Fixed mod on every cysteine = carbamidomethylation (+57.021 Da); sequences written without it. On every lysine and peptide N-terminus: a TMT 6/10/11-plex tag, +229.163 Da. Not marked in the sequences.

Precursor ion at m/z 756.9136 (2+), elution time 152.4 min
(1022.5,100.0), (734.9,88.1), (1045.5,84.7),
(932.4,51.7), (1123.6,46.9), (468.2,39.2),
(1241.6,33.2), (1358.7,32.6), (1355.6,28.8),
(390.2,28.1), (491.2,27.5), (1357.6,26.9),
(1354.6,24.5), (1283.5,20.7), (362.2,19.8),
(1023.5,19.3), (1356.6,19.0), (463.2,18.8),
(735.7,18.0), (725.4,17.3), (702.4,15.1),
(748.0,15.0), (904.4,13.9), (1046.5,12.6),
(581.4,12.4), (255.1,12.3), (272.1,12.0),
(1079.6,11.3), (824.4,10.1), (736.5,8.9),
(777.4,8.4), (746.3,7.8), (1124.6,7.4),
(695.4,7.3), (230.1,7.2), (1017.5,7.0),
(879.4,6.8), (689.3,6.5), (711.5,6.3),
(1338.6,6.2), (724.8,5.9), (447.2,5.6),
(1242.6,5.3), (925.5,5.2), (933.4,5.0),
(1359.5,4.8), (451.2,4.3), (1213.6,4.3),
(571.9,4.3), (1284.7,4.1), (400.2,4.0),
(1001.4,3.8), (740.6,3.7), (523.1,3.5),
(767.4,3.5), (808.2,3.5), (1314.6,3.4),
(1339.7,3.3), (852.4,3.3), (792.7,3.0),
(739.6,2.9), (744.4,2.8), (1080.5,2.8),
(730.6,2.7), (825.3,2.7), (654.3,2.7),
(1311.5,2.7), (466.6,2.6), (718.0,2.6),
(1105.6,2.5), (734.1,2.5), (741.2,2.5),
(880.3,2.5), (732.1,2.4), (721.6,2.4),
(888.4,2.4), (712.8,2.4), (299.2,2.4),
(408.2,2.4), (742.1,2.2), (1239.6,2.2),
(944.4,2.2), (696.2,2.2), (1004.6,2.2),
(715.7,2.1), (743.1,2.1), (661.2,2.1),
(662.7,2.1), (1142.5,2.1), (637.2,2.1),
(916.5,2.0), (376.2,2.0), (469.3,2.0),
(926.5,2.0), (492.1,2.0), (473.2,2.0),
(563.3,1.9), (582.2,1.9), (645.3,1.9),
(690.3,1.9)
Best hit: CTPTGWIPVPR
Reliability: 99%
Mods: only the fixed ones | Molecular formula: C66[13C]4H110N17[15N]O17S | Precursor error: +0.3 ppm | Share of listed intensity explained: 57% | Bond coverage: 10 of 10 | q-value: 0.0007 | Order not shown by the fragments: none
Fragment assignments: y2-NH3 at 255.1, y2 at 272.1, a1 at 362.2, b1 at 390.2, y4-NH3 at 451.2, a2 at 463.2, y4 at 468.2, y4 M+1 at 469.3, b2-H2O at 473.2, b2 at 491.2, b2 M+1 at 492.1, y5-H2O at 563.3, y5 at 581.4, y5 M+1 at 582.2, b4 at 689.3, b4 M+1 at 690.3, b5 at 746.3, parent-H2O^2+ at 748.0, y6 at 767.4, y7 at 824.4, y7 M+1 at 825.3, a6 at 904.4, y8 at 925.5, y8 M+1 at 926.5, b6 at 932.4, b6 M+1 at 933.4, y9-H2O at 1004.6, a7 at 1017.5, y9 at 1022.5, y9 M+1 at 1023.5, b7 at 1045.5, b7 M+1 at 1046.5, y10-H2O at 1105.6, y10 at 1123.6, b8 at 1142.5, a9 at 1213.6, b9 at 1241.6, b9 M+1 at 1242.6, b10 at 1338.6, b10 M+1 at 1339.7

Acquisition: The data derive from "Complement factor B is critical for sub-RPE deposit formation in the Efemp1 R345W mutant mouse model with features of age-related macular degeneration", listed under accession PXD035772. Sample origin: Mus musculus. The enzyme used for digestion was trypsin. Peptides were fragmented with CID and the spectra were recorded on Orbitrap Fusion Lumos. MS2 resolution: low (0.5 m/z tolerance).